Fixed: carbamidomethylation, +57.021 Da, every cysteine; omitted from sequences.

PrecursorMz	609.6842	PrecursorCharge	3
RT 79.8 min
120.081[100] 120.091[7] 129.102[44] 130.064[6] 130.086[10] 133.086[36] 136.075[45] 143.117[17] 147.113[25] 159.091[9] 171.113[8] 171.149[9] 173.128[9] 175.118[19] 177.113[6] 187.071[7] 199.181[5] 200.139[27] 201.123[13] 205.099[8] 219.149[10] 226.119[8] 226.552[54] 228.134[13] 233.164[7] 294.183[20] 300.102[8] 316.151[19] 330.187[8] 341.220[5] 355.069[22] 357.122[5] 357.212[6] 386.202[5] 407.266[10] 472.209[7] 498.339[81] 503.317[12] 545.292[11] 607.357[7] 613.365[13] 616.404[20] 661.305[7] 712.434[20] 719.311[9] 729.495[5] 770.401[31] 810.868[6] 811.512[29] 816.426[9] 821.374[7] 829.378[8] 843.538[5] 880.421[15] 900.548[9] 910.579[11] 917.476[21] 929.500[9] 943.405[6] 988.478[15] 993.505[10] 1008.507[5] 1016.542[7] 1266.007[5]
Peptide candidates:
1) STLKDPQFVVVDPLLR (0.98)
Modifications: none; Mass error: +0.3 ppm; Cleavages seen: 8 of 15; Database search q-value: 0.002; Organism: Fervidobacterium pennivorans
Peak identities:
  175.118 y1
  498.339 y4
  613.365 y5
  712.434 y6
  811.512 y7
  910.579 y8
  545.292 b5
  770.401 b7
  917.476 b8
  1016.542 b9
  357.212 internal-LKD
  120.081 F immonium

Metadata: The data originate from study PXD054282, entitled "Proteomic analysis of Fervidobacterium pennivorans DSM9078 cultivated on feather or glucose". Source organism: Fervidobacterium pennivorans DSM 9078. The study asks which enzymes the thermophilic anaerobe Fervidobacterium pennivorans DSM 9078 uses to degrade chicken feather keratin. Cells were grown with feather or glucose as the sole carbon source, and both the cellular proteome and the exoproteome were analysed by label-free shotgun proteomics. Recorded for this sample: strain: DSM 9078; genome: CP003260. Peptides were produced with trypsin as the protease. The peptides were measured on Orbitrap Exploris 480.